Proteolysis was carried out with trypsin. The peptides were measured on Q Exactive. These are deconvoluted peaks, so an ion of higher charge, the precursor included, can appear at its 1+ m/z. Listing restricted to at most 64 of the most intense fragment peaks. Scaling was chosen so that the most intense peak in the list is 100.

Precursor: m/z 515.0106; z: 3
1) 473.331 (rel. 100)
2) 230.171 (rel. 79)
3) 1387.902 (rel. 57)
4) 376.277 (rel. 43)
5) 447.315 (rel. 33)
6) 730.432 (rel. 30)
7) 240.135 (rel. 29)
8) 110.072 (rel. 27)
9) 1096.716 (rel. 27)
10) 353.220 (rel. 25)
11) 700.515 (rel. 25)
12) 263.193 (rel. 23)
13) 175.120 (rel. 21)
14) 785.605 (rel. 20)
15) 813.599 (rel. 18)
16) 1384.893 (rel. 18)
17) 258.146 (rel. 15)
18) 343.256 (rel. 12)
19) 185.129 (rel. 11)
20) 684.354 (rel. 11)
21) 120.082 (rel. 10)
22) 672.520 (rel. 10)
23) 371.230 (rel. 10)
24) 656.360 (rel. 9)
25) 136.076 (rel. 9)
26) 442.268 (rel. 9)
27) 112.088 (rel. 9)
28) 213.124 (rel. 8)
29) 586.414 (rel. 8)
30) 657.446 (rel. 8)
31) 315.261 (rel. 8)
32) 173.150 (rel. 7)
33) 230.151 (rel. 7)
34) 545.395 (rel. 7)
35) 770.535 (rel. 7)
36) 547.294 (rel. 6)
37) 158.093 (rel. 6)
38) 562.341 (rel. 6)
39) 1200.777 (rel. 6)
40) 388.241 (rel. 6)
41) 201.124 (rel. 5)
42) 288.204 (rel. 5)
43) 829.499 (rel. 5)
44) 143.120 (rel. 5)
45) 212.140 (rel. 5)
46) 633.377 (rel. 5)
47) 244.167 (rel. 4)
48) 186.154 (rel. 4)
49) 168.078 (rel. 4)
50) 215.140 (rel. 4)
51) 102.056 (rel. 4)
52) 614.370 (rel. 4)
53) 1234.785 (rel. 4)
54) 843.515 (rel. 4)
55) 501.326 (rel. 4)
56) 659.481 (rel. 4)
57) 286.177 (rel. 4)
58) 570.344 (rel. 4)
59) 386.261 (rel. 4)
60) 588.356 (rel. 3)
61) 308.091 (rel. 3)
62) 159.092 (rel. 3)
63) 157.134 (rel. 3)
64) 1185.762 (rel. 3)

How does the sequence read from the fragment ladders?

The 3+ precursor ion, m/z 515.0106, has neutral mass 1542.010 Da.

The y series is read from the C-terminus and starts from water plus a proton (19.018):
y1 376.277: +357.259 = K(+229.16)
y2 447.315: +71.038 = A
y3 562.341: +115.026 = D
y4 633.377: +71.036 = A
y5 730.432: +97.055 = P
y6 843.515: +113.083 = L/I
y7 1200.777: +357.262 = K(+229.16)
MH+ - last y ion: 342.24 = L/I with the terminal +229.16

b series, N-terminal residue first, counted from a proton (1.007):
b1 343.256: +342.249 = L/I with the terminal +229.16
b2 700.515: +357.259 = K(+229.16)
b3 813.599: +113.084 = L/I
b ion 1096.716: +283.117 = a mass that would fit P + W
(MH+ - H2O) less the final b ion: 428.29 = a mass that would fit A + K(+229.16)

Peptide: [TMT6plex]-IK[TMT6plex]LPADAK[TMT6plex] | calculated mass: 1542.011 Da. The mass differences alone cannot distinguish L from I.

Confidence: 0.99
Annotation: 230.171 is cleaved tag, 376.277 is y1, 447.315 is y2, 730.432 is y5, 1096.716 is b6, 700.515 is b2, 785.605 is a3, 813.599 is b3, 343.256 is b1, 672.520 is a2, 315.261 is a1, 562.341 is y3, 1200.777 is y7, 633.377 is y4, 843.515 is y6